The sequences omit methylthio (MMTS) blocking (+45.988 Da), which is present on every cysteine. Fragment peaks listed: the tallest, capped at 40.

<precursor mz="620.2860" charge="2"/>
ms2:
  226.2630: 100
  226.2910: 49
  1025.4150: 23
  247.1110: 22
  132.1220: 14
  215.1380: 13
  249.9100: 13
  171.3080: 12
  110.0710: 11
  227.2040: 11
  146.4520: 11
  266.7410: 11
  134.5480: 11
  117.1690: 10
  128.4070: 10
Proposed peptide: ITSNAMINACR (possible, 60%); or something else (possible, 40%)
Fragment matches: 1025.4150 y9; 215.1380 b2

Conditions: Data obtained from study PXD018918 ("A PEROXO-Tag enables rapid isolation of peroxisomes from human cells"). Taxonomy: Homo sapiens. Conditions of this sample: strain: HEK293T; material: whole-cell lysate; extract: none (whole-cell digest); pool: Control-PEROXO and HA-PEROXO cells combined, high pH fractionated. The peptides result from digestion with trypsin. Instrument | Q Exactive HF-X.